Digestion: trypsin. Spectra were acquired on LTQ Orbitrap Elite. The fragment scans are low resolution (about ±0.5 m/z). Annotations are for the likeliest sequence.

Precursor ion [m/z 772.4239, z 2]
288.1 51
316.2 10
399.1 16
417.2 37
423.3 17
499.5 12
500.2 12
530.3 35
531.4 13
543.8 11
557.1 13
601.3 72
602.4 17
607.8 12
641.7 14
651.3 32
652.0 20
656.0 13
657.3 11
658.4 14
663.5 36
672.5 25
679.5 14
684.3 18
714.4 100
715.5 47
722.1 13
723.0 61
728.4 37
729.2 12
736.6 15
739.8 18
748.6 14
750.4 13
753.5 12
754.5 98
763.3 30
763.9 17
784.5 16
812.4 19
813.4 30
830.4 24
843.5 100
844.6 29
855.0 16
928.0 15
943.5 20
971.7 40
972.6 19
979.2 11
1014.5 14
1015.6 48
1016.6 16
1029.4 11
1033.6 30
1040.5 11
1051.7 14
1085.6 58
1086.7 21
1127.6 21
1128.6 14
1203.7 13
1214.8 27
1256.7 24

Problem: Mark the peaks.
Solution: 288.1 y2; 417.2 y3; 530.3 y4; 601.3 y5; 714.4 y6; 843.5 y7; 971.7 y8; 1085.6 y9; 1214.8 y10; 607.8 y10^2; 672.5 y11^2; 723.0 y12^2; 830.4 b7; 943.5 b8; 1014.5 b9; 1127.6 b10; 1256.7 b11; 684.3 b6-NH3; 812.4 b7-H2O; 813.4 b7-NH3; 763.3 p-H2O^2; 531.4 y4+i; 602.4 y5+i; 715.5 y6+i; 844.6 y7+i; 972.6 y8+i; 1086.7 y9+i; 1128.6 b10+i

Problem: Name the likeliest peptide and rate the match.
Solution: VTEENKELAIELR [0.99]

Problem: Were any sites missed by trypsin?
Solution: 1 missed, following K6.

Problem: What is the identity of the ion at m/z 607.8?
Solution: m/z 607.8 is identified as y10^2, representing the last 10 residues (ENKELAIELR), charge 2+.